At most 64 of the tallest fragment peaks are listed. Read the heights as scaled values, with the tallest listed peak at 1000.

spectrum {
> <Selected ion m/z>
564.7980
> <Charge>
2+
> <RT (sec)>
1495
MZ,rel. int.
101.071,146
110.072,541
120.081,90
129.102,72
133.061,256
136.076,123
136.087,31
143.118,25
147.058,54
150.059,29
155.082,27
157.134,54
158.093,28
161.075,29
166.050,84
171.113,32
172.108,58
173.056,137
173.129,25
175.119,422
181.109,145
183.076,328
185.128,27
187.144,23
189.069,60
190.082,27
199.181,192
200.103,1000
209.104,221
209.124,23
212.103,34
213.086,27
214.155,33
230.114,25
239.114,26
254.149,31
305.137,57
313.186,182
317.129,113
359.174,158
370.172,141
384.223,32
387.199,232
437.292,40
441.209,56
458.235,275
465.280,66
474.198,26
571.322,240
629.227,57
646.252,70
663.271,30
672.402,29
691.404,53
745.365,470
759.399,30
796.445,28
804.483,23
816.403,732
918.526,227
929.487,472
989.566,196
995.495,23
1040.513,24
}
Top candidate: AQIAC(pam)LAPDR
Probability correct: 0.99
Other candidates: none in contention
Modifications: propionamide on C5 | Chemical formula: C47H81N15O15S | Monoisotopic mass: 1127.5757 Da | Precursor error: +5.1 ppm | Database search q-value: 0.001 | Precursor neutral mass: 1127.581 Da
Fragment assignments:
  200.10 b2
  816.40 y7
  929.49 y8
  745.37 y6
  175.12 y1
  183.08 b2-NH3
  458.24 y4
  571.32 y5
  387.20 y3
  313.19 b3
  359.17 internal IAC(pam)
  101.07 immonium Q
  370.17 y3-NH3
  172.11 a2
  441.21 y4-NH3
  157.13 internal IA-CO
  384.22 b4
  158.09 y1-NH3
  213.09 internal PD
  185.13 internal IA
  1040.51 y9-NH3

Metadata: Enzyme used for proteolysis: trypsin. The data come from Q Exactive.